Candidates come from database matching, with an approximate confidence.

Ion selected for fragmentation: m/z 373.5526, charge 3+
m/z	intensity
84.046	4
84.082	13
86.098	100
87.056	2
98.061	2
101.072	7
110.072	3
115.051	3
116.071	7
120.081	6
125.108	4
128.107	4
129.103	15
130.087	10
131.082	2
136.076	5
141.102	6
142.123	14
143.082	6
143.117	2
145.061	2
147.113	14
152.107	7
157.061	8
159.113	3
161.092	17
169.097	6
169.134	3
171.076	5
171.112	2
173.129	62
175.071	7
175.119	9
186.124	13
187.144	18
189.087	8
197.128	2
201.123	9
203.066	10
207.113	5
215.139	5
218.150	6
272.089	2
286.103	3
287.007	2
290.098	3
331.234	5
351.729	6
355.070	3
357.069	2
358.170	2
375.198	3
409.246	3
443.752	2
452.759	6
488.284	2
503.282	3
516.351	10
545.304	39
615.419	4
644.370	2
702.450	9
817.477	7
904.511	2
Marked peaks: 147.113 y1 | 218.150 y2 | 331.234 y3 | 516.351 y4 | 615.419 y5 | 702.450 y6 | 351.729 y6^2+ | 817.477 y7 | 409.246 y7^2+ | 904.511 y8 | 452.759 y8^2+ | 503.282 y9^2+ | 215.139 b2 | 129.103 y1-18 | 130.087 y1-17 | 201.123 y2-17 | 443.752 y8-18^2+ | 197.128 b2-18 | 187.144 a2 | 161.092 internal TS-28 | 171.076 internal TS-18 | 175.071 internal SD-28 | 189.087 internal TS | 203.066 internal SD | 272.089 internal SDS-18 | 290.098 internal SDS | 84.082 K-17 immonium | 86.098 L/I immonium
Likeliest peptide: LTSDSVK[+57.0215]LAK, probable
Mods: carbamidomethylation on K7 | Elemental formula: C48H87N13O17 | Calculated mass: 1117.6343 Da | Intensity explained: 55% | Backbone bonds with an ion: 9 of 9 | Measured neutral mass: 1117.636 Da

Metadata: Organism of origin: Homo sapiens. Conditions of this sample: strain: HepG2; material: cells; genotype: overexpression of Flag/SBP-tagged PHF2; extract: streptavidin affinity pull-down; treatment: bait: Flag/SBP-PHF2. The protease here was trypsin. Fragment spectra were generated by HCD and measured on Q Exactive.